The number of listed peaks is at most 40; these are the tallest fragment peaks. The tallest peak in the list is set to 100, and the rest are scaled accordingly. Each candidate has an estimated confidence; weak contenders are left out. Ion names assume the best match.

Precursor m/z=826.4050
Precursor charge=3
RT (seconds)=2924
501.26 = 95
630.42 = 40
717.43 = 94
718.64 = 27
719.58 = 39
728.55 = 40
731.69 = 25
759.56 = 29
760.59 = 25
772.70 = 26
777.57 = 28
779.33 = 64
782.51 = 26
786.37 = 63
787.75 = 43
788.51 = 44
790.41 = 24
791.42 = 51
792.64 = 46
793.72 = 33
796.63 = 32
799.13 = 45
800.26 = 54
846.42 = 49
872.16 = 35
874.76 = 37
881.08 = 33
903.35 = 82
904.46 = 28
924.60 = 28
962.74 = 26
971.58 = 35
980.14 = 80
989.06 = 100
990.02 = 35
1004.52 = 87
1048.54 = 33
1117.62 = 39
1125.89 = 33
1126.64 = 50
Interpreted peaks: y4+ = 501.26; y5+ +E = 630.42; y6+ +S = 717.43; y7+ +E = 846.42; y8+ +G = 903.35; y9+ +T = 1004.52; y10+ +L = 1117.62; y16++ = 874.76; b17++ = 881.08; b18++ +S = 924.60; b19++ +E = 989.06; y8+ 13C = 904.46
Interpretation: IISANGC(+71.04)KVDNSSLTGESEPQTR, probability 0.70

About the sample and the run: The sample is from Bos taurus. The protein sample was treated with trypsin for digestion. The mass spectrometer was LTQ Orbitrap Velos. The fragment scans are low resolution (about ±0.5 m/z).